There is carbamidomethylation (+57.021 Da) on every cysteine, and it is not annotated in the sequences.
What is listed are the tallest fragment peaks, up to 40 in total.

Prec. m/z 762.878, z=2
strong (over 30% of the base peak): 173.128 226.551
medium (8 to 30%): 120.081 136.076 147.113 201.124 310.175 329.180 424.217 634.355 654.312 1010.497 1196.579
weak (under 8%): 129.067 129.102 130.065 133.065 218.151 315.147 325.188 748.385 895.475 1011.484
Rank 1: SLQWDFNPLNYK (0.99)
Formula: C72H101N17O20
Theoretical neutral mass: 1523.7409 Da
Explained intensity: 63%
Bonds covered: 9 of 11
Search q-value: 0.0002
From protein: V-type proton ATPase catalytic subunit A (FOMPIDRAFT_148267, S8FXR3)
Protein positions: 136-147
Precursor neutral mass: 1523.741 Da
Residues whose order the peaks leave open: S1-L2, P8-L9
Annotated peaks:
120.081 F immonium
129.102 y1-H2O
136.076 Y immonium
147.113 y1
173.128 a2
201.124 b2
310.175 y2
315.147 QW internal
325.188 NPL internal
329.180 b3
424.217 y3
634.355 y5
654.312 y10-NH3^2
748.385 y6
895.475 y7
1010.497 y8
1196.579 y9

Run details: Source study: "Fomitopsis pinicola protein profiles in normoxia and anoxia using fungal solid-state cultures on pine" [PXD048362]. This sample is of Fomitopsis pinicola origin. Peptides were generated by digestion with trypsin. Acquisition was done on Orbitrap Exploris 480.